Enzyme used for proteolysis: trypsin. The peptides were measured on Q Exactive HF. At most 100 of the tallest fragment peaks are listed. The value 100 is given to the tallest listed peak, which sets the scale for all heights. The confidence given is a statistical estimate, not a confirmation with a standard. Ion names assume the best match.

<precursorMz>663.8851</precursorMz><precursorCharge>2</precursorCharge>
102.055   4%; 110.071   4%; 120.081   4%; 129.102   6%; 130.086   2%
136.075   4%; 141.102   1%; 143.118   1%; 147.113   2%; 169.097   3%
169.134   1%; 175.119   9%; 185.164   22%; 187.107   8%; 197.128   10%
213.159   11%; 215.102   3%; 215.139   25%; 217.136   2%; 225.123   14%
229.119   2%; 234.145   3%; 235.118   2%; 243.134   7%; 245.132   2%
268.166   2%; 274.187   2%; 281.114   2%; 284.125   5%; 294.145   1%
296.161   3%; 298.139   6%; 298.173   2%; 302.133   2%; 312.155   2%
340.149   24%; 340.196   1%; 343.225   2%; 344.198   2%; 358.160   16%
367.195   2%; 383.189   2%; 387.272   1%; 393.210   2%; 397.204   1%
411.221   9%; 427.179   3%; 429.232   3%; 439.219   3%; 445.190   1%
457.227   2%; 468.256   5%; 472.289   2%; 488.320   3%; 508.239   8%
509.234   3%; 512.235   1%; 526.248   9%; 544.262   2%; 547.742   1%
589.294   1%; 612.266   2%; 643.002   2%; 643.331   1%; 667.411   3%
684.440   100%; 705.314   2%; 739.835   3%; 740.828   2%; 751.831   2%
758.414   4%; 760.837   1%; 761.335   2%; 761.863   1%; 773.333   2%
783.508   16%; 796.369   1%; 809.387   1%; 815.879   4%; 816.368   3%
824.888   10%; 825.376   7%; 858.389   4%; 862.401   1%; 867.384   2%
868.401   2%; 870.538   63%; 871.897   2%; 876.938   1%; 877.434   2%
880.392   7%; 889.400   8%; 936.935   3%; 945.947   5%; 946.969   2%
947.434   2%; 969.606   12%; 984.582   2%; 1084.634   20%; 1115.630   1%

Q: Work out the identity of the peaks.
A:
y1: 175.119
y2: 274.187
y3: 387.272
y4: 488.320
y6: 684.440
y7: 783.508
y8: 870.538
y9: 969.606
y10: 1084.634
b2: 243.134
b3: 358.160
b4: 457.227
b5: 544.262
b6: 643.331
y6-NH3: 667.411
b2-H2O: 225.123
b3-H2O: 340.149
b4-H2O: 439.219
b5-H2O: 526.248
a1: 102.055
a2: 215.139
a4: 429.232
internal VS-H2O: 169.097
internal VP-CO: 169.134
internal VS: 187.107
internal VP: 197.128
internal DV: 215.102
internal LD: 229.119
internal DVS-H2O: 284.125
internal PVT: 298.173
internal DVS: 302.133

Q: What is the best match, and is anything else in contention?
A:
1. ELDVSVPVTIVR (0.99)
Likely co-fragmented peptide: LVMLLTNAPSIR (2+), giving b2 213.159, b3 344.198, y4 472.289, y7 758.414, y9 984.582, y10 1115.630